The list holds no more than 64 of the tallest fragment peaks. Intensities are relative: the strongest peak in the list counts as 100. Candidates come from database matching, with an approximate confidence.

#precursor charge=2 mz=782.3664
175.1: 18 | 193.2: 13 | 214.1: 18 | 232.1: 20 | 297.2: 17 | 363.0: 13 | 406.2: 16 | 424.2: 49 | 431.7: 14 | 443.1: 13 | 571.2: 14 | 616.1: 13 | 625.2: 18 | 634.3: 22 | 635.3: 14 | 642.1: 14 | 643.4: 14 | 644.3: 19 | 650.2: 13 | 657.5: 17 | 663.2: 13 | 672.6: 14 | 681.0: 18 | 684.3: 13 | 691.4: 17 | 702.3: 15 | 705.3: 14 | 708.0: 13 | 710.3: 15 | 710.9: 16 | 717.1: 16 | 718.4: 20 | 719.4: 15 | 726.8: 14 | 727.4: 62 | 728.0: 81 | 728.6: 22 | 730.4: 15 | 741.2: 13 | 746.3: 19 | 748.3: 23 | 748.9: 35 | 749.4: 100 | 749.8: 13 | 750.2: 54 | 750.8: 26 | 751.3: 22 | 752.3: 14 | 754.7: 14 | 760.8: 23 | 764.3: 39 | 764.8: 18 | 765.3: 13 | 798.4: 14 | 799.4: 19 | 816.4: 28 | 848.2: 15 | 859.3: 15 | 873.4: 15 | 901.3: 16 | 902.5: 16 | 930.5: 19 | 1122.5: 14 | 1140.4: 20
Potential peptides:
- ASASGSGAQVGGPISSGSS [0.90]
Formula: C61H102N20O28; Error: +0.6 ppm; Intensity explained: 24%; Backbone bonds with an ion: 5 of 18; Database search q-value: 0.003; Protein: Prelamin-A/C (LMNA, P02545); Position in protein: 598-616; Species: Homo sapiens; Precursor neutral mass: 1562.718 Da; Termini: one end was not made by the enzyme
Peak annotations:
- y(2), 193.2
- y(5), 424.2
- y(7), 634.3
- y(8), 691.4
- y(9), 748.3
- b(10), 816.4
- b(11), 873.4
- b(12), 930.5
- y(2)-H2O, 175.1
- y(3)-H2O, 232.1
- y(5)-H2O, 406.2
- y(9)-H2O, 730.4
- b(6)-H2O, 443.1
- b(8)-H2O, 571.2
- b(10)-H2O, 798.4
- b(10)-NH3, 799.4
- b(14)-H2O, 1122.5

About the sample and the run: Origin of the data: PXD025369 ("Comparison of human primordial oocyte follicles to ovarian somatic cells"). Biological source: Homo sapiens. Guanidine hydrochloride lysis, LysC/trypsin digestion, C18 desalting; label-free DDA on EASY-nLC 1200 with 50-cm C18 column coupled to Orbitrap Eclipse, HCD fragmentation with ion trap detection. Conditions of this sample: clinical group: ovarian surgery patients. The digesting enzyme was trypsin. Fragmentation was carried out by HCD, with Orbitrap Eclipse as the instrument. Expect fragment mass errors of up to 0.5 m/z.